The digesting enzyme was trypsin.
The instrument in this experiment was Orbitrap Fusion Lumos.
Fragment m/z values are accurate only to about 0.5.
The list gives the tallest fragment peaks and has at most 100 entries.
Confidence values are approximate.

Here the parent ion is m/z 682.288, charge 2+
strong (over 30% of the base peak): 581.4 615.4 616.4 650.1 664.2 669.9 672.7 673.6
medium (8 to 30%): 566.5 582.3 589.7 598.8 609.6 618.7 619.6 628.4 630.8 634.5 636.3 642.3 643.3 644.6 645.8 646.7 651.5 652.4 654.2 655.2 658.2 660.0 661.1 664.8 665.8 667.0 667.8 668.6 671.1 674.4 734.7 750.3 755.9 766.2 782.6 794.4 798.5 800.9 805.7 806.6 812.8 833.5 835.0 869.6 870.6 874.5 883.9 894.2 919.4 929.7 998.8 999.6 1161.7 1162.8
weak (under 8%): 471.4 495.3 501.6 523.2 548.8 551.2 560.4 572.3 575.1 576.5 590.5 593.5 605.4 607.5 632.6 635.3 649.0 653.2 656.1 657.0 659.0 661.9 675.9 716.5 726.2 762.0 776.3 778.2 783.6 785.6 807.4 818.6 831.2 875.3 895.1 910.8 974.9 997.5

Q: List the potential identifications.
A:
  TTYESTDDEFR (probable)

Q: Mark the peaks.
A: 495.3: b4; 581.4: y9^2; 673.6: p-H2O^2; 798.5: b7